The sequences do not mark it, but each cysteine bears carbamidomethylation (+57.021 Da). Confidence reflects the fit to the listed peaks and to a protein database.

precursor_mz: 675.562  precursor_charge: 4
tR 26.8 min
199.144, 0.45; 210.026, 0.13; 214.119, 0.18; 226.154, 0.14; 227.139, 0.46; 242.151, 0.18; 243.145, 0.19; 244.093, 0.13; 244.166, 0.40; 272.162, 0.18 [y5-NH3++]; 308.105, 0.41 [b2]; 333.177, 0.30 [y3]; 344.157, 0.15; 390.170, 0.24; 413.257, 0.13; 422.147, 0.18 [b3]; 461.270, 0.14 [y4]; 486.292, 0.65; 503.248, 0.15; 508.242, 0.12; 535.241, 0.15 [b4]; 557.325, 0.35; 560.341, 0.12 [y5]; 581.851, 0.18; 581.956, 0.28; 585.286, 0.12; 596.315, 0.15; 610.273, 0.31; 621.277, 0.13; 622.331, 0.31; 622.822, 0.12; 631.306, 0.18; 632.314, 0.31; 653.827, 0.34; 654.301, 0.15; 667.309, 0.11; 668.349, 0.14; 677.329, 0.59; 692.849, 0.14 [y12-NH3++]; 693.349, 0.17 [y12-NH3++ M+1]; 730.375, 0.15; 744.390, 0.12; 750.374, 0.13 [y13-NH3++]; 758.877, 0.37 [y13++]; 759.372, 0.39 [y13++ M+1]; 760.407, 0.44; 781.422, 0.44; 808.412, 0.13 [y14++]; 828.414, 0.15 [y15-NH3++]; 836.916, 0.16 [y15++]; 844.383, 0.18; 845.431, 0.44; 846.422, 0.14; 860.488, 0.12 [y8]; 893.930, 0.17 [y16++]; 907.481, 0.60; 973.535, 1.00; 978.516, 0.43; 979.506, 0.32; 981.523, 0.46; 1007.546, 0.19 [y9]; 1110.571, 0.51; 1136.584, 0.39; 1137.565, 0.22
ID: FCNIM[Oxidation]GSSNGVDQEHFSNVVKGEK (99%)
Elemental formula: C113H175N33O40S2; Calculated mass: 2698.2116 Da; Matched intensity: 21%; Bond coverage: 12 of 23; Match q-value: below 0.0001; Organism: Homo sapiens; Residues whose order the peaks leave open: F1-C2, M5-S8, D12-H15, S17-V19, G22-K24

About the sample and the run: Biological source: Homo sapiens. Recorded for this sample: strain: HEK293T; material: cells; treatment: paclitaxel (mitotic arrest); time: mitosis; medium: DMEM with 10% fetal bovine serum; extract: anti-FLAG immunoprecipitation, in-gel digest. Protein digestion was performed with trypsin. Mass spectrometer: Q Exactive HF. Fragmentation method: HCD.